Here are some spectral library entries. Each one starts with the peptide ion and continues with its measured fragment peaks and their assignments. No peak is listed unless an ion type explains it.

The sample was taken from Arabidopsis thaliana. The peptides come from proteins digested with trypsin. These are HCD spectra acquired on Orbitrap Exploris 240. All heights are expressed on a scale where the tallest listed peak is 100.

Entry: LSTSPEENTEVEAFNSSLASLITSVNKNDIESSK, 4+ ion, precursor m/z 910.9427
120.081 [100] (imm. F)
1054.055 [40] (y20++)
997.032 [33] (y19++)
853.456 [29] (y16++)
953.511 [27] (y18++)
201.124 [25] (b2+)
1088.474 [23] (b10+)
1321.661 [22] (y12+)
1163.118 [21] (y22++)
1127.599 [20] (y21++)
818.441 [15] (y15++ M+1)
229.120 [15] (internal EV)
1154.595 [14] (y22-NH3++)
817.947 [14] (y15++)
371.195 [14] (b4-H2O+)
1227.631 [14] (y23++)
1045.539 [13] (y20-NH3++)
1220.615 [13] (y11+)
173.129 [12] (a2+)
1119.069 [12] (y21-NH3++)
1434.746 [12] (y13+)
1034.519 [12] (y9+)
129.102 [11] (y1-H2O+)
262.121 [11] (internal FN)
284.163 [10] (b3-H2O+)
321.178 [10] (y3+)
1070.461 [10] (b10-H2O+)
1219.127 [10] (y23-NH3++)
389.204 [9] (b4+)
1187.549 [9] (b11+)
450.218 [8] (y4+)
1634.847 [8] (y15+)
700.284 [8] (internal PEENTE)
1387.637 [8] (b13+)
227.103 [8] (internal PE)
902.449 [8] (y8-H2O+)
1133.573 [8] (y10+)
147.113 [7] (y1+)
234.145 [7] (y2+)
744.344 [7] (b7+)
ID confidence: fairly high

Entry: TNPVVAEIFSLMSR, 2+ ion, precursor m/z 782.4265
120.081 [100] (imm. F)
1053.544 [76] (y9+)
1152.613 [72] (y10+)
169.134 [69] (internal PV-CO)
197.129 [56] (internal PV)
216.099 [41] (b2+)
982.509 [30] (y8+)
173.129 [27] (internal SL-CO)
296.198 [27] (internal PVV)
740.382 [26] (y6+)
853.473 [23] (y7+)
1348.738 [23] (y12+)
175.119 [19] (y1+)
313.153 [16] (b3+)
412.222 [16] (b4+)
201.125 [14] (internal SL)
496.276 [13] (internal PVVAE)
395.197 [11] (b4-NH3+)
593.306 [10] (y5+)
212.105 [9] (internal NP)
674.872 [9] (y12++)
188.105 [7] (a2+)
367.239 [7] (internal PVVA)
723.381 [6] (y13-NH3++)
1251.687 [6] (y11+)
384.228 [6] (a4+)
183.114 [6] (internal SL-H2O)
245.129 [6] (y2-NH3+)
494.259 [6] (b5-NH3+)
ID confidence: fairly high

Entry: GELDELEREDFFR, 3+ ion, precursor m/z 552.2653
120.081 [100] (imm. F)
734.858 [92] (y11++)
159.077 [84] (a2+)
678.316 [80] (y10++)
187.072 [51] (b2+)
620.803 [44] (y9++)
175.120 [41] (y1+)
469.258 [24] (y3+)
556.278 [23] (y8++)
201.123 [19] (internal LD-CO)
229.118 [13] (internal LD)
499.738 [12] (y7++)
435.219 [11] (y6++)
612.297 [11] (y9-H2O++ M+1)
611.796 [8] (y9-H2O++)
358.162 [7] (internal ELD)
158.094 [7] (y1-NH3+)
ID confidence: high

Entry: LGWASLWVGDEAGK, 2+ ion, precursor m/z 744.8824
159.092 [100] (imm. W)
129.103 [32] (y1-H2O+)
861.413 [25] (y8+)
576.264 [22] (y6+)
147.113 [20] (y1+)
1061.525 [15] (y10+)
357.193 [13] (b3+)
130.087 [11] (y1-NH3+)
204.135 [11] (y2+)
143.118 [9] (a2+)
186.125 [8] (y2-H2O+)
1132.575 [8] (y11+)
171.113 [7] (b2+)
ID confidence: high

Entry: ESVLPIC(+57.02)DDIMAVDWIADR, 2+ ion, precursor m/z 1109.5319
1789.838 [100] (y15+)
298.141 [93] (b3-H2O+)
316.151 [76] (b3+)
183.149 [67] (internal LP-CO)
175.120 [58] (y1+)
1579.704 [54] (y13+)
895.418 [50] (y15++)
945.476 [45] (y8+)
660.346 [40] (y5+)
1076.525 [37] (y9+)
775.378 [29] (y6+)
159.092 [29] (imm. W)
199.072 [28] (b2-H2O+)
211.146 [23] (internal LP)
371.176 [22] (internal PIC(+57.02))
874.440 [21] (y7+)
1420.662 [19] (y12+ M+1)
1419.658 [19] (y12+)
360.158 [16] (internal DIM)
361.186 [16] (y3+)
486.204 [15] (internal PIC(+57.02)D)
951.963 [13] (y16++)
601.232 [13] (internal PIC(+57.02)DD)
217.082 [13] (b2+)
ID confidence: high